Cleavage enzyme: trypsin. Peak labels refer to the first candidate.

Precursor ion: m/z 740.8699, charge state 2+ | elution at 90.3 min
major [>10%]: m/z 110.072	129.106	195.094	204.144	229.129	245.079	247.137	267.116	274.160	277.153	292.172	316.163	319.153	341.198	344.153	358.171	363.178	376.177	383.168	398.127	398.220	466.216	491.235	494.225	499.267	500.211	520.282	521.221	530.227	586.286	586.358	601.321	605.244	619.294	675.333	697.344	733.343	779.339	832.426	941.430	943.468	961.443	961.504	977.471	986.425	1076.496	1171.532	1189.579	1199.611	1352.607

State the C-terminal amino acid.
Lysine, written K.

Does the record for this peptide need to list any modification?
No modification to report.

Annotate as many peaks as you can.
y3 +HGK: 341.198
y4 +G: 398.220
y5 +T: 499.267
y6 +S: 586.286
y8 +VF: 832.426
y10 +DE: 1076.496
y11 +I: 1189.579
b4: 520.282
y9-H2O: 943.468
b2-H2O: 274.160
int STGH: 383.168
H immonium: 110.072

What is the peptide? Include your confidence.
KYIDEVFSTGHGK
Confidence: 0.90
Close rivals: KYIDEVFTSGHGK (prob. 0.10)
The fragments do not clearly separate these candidates.

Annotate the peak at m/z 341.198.
m/z: 341.198 | Ion: y3 | Description: the last 3 residues (HGK), charge 1+

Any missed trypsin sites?
After K1; 1 in total.